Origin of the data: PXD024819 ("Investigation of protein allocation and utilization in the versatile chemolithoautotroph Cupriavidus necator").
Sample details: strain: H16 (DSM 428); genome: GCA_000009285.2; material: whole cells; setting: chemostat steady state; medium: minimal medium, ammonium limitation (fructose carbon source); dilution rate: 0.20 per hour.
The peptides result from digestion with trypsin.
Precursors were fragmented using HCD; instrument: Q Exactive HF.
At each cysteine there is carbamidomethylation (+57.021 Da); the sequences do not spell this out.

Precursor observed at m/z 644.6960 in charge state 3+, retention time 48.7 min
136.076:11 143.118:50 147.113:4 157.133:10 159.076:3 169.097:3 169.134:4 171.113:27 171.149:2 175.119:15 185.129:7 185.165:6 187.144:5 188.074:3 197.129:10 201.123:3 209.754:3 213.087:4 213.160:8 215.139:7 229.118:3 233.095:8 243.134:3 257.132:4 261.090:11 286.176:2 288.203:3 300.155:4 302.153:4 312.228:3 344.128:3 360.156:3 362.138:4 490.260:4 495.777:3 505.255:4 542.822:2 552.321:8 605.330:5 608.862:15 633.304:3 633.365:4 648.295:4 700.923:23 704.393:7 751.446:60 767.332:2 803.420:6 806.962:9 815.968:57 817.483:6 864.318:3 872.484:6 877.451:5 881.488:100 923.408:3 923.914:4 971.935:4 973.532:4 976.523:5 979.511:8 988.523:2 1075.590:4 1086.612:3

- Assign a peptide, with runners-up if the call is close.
  AVMETLAIIAYRQPVTR, probability 99%

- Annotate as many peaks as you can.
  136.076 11 Y immonium
143.118 50 a2+
147.113 4 unknown
157.133 10 internal LA-CO
159.076 3 unknown
169.097 3 unknown
169.134 4 internal PV-CO
171.113 27 b2+
171.149 2 unknown
175.119 15 y1+
185.129 7 internal LA
185.165 6 unknown
187.144 5 internal TL-CO
188.074 3 unknown
197.129 10 internal PV
201.123 3 internal VT
209.754 3 unknown
213.087 4 unknown
213.160 8 unknown
215.139 7 internal TL
229.118 3 unknown
233.095 8 internal ME-CO
243.134 3 unknown
257.132 4 unknown
261.090 11 internal ME
286.176 2 internal TLA
288.203 3 unknown
300.155 4 unknown
302.153 4 b3+
312.228 3 unknown
344.128 3 internal MET-H2O
360.156 3 internal VME
362.138 4 internal MET
490.260 4 unknown
495.777 3 y8++
505.255 4 unknown
542.822 2 unknown
552.321 8 y9++
605.330 5 unknown
608.862 15 y10++
633.304 3 unknown
633.365 4 unknown
648.295 4 unknown
700.923 23 y12++
704.393 7 unknown
751.446 60 y13++
767.332 2 unknown
803.420 6 unknown
806.962 9 y14-H2O++
815.968 57 y14++
817.483 6 unknown
864.318 3 unknown
872.484 6 y15-H2O++
877.451 5 unknown
881.488 100 y15++
923.408 3 unknown
923.914 4 unknown
971.935 4 unknown
973.532 4 unknown
976.523 5 unknown
979.511 8 unknown
988.523 2 unknown
1075.590 4 unknown
1086.612 3 y9-NH3+